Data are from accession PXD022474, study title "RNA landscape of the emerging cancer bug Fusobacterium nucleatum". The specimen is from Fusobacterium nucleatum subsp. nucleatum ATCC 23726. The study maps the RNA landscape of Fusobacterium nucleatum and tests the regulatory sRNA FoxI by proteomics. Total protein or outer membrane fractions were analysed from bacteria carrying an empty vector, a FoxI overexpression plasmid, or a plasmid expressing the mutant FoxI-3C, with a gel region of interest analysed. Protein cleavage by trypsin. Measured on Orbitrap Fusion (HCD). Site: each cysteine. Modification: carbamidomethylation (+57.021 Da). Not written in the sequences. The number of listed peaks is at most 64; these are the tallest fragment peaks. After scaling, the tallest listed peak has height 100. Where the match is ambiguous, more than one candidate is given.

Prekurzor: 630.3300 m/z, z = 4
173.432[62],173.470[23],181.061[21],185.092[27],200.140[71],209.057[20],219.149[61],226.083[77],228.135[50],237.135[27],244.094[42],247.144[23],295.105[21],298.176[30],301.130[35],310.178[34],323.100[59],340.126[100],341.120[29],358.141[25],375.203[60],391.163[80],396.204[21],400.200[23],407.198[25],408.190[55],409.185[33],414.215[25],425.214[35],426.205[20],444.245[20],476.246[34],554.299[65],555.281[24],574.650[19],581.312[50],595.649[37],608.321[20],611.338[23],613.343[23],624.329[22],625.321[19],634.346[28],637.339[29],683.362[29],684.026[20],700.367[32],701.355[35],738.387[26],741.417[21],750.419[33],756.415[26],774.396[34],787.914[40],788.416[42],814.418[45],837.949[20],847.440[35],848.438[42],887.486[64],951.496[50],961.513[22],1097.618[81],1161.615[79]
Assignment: ENNIFVQVHYIPLHLM[Oxidation]PFYK
Reliability: high, 99%
Backbone bonds with an ion: 10 of 19
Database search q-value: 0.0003
Protein: UDP-4-keto-6-deoxy-N-acetylglucosamine 4-aminotransferase (pseC, D5RFF7)
Measured neutral mass: 2517.291 Da
Order not shown by the fragments: E1-N2, V6-V8, H9-I11, P12-L13, L15-M16, P17-F18, Y19-K20
Fragment ions:
| m/z | ion |
|---|---|
| 340.13 | b_3-H2O |
| 1097.62 | y_9-CH4SO |
| 1161.62 | y_9 |
| 226.08 | b_2-H2O |
| 554.30 | y_4 |
| 887.49 | y_7-CH4SO |
| 375.20 | NIF internal |
| 408.19 | PFY internal |
| 581.31 | y_9 2+ |
| 814.42 | y_6 |
| 788.42 | y_12 2+ isotope |
| 244.09 | b_2 |
| 787.91 | y_12 2+ |
| 310.18 | y_2 |
| 476.25 | y_7 2+ |
| 750.42 | y_6-CH4SO |
| 637.34 | y_5-CH4SO |
| 683.36 | y_16 3+ |
| 634.35 | y_15 3+ |
| 414.22 | HYI internal |
| 358.14 | b_3 |
| 400.20 | VHY internal |
| 444.25 | y_7-CH4SO 2+ |
| 608.32 | PLHLM[Oxidation] internal |